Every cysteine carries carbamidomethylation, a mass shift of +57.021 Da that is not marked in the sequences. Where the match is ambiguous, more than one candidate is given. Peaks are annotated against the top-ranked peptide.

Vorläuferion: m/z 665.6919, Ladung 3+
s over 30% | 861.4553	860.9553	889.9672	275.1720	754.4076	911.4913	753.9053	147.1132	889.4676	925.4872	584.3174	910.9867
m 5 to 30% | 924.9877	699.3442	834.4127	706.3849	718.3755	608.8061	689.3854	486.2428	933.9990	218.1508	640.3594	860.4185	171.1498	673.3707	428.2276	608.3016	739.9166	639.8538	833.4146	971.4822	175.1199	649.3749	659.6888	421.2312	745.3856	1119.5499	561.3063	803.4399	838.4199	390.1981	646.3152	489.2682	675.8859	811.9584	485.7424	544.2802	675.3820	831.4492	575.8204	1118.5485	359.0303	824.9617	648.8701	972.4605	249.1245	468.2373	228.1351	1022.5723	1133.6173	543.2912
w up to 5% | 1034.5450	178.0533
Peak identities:
  147.1132 y1
  218.1508 y2
  275.1720 y3
  390.1981 y4
  489.2682 y5
  648.8701 y12^2
  706.3849 y13^2
  584.3174 b5
  699.3442 b6
  428.2276 b7^2
  575.8204 b10^2
  639.8538 b11^2
  689.3854 b12^2
  753.9053 b13^2
  803.4399 b14^2
  860.9553 b15^2
  889.4676 b16^2
  924.9877 b17^2
  640.3594 y12-NH3^2
  889.9672 y16-H2O^2
  838.4199 b7-NH3
  468.2373 b8-NH3^2
  1034.5450 b9-NH3
  1133.6173 b10-NH3
  745.3856 b13-NH3^2
  171.1498 a2
  659.6888 prec-H2O^3
  228.1351 internal VQ
  754.4076 b13^2+i
  861.4553 b15^2+i
  925.4872 b17^2+i
Proposed peptide: VVNRDDRPVVQVEVDGAK
P(correct): 99%
PTMs: none; Molecular formula: C84H143N27O29; Monoisotopic mass: 1994.0545 Da; Error: -0.3 ppm; Bond coverage: 11 of 17; Species: Gibberella zeae; Measured neutral mass: 1994.054 Da

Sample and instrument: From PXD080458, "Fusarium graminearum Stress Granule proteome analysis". Species sampled: Fusarium graminearum. Sample conditions: extract: stress granule-enriched fraction. Protein cleavage by trypsin. Acquired on Q Exactive.